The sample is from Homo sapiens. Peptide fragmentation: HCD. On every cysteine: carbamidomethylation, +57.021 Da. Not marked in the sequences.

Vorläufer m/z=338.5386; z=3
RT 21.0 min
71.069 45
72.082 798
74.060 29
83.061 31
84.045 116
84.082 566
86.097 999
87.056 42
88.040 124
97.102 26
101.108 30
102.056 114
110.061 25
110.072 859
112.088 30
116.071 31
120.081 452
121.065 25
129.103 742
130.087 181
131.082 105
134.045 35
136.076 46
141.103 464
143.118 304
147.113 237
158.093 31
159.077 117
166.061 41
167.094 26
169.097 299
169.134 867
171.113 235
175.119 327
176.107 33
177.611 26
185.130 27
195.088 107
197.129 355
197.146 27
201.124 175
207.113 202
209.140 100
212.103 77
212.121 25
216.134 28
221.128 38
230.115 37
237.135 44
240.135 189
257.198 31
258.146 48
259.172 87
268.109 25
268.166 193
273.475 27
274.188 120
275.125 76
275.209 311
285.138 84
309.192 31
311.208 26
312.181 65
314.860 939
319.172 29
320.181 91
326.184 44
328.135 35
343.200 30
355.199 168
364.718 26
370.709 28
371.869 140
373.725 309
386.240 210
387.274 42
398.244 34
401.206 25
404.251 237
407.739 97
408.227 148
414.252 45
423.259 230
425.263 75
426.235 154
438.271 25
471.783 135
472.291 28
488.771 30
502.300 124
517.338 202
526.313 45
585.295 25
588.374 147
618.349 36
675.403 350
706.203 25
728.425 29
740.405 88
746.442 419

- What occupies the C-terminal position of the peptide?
  It is lysine (K).

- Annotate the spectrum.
  y1 +K (147.11), y1^2+ (74.06), y2 +K (275.21), y3 +E (404.25), y4 +L (517.34), y4^2+ (259.17), y5 +A (588.37), y6 +S (675.40), y7 +A (746.44), y7^2+ (373.73), y8^2+ +V (423.26), y9^2+ +P (471.78), y9^3+ (314.86), b2 +AP (169.10), b3 +V (268.17), b5 +AS (426.24), y1-H2O (129.10), y1-NH3 (130.09), y2-H2O (257.20), y3-H2O (386.24), y7-H2O (728.43), y7-H2O^2+ (364.72), y8-H2O^2+ (414.25), b5-H2O (408.23), a2 (141.10), a5 (398.24), int ASA-H2O (212.10), int ASA (230.12), int VAS-H2O (240.14), int VAS (258.15), int ASAL (343.20), int PVAS (355.20), int SALE (401.21), immonium V (72.08), immonium E-H2O (84.05), immonium K-NH3 (84.08), immonium L/I (86.10), immonium K (101.11), immonium E (102.06)

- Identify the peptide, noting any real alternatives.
  1. APVASALEKK: 99%